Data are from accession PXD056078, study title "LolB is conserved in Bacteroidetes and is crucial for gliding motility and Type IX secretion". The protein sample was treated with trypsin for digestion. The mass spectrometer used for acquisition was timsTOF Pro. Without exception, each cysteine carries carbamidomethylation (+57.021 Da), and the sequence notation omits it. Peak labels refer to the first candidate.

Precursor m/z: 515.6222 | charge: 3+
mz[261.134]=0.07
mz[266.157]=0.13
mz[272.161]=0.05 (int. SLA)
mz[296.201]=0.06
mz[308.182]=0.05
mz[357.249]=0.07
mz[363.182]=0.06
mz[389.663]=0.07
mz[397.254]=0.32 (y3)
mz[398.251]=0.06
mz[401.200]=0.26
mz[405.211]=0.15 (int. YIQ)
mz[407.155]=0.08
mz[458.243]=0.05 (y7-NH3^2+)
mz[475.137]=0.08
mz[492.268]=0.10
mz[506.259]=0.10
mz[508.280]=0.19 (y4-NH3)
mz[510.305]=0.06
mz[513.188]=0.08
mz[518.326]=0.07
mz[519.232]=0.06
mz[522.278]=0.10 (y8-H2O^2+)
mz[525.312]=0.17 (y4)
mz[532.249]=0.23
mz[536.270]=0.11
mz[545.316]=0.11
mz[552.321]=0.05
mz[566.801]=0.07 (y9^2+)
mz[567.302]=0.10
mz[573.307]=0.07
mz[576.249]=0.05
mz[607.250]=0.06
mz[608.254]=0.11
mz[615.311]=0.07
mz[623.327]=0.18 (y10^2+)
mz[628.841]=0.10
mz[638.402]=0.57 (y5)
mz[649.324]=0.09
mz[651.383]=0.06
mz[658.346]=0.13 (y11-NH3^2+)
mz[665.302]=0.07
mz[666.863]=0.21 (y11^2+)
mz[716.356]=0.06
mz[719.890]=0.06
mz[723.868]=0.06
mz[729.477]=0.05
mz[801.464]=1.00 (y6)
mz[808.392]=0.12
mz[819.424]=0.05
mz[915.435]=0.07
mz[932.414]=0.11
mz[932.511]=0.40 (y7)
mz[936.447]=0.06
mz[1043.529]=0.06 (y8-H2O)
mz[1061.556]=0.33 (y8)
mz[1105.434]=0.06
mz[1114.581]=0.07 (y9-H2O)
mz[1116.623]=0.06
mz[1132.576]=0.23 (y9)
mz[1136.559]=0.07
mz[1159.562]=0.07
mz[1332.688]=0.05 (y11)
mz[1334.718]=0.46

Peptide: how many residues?
Peptide length = 13 residues.

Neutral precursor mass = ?
The neutral mass is 1543.845 Da, from (m/z − 1.00728) × 3.

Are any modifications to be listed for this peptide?
No, there is none to report.

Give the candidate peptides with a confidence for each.
VISLAEMYIQIHK
ID confidence: 99%
Alternatives: none

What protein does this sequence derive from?
Lipopolysaccharide biosynthesis protein (Fjoh_0352, A5FN30), residues 124 to 136.

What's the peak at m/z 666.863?
The ion at m/z 666.863 is y11^2+, corresponding to the last 11 residues (SLAEMYIQIHK), charge 2+.

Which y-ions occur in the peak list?
y3, y4, y5, y6, y7, y8, y9, y10 and y11.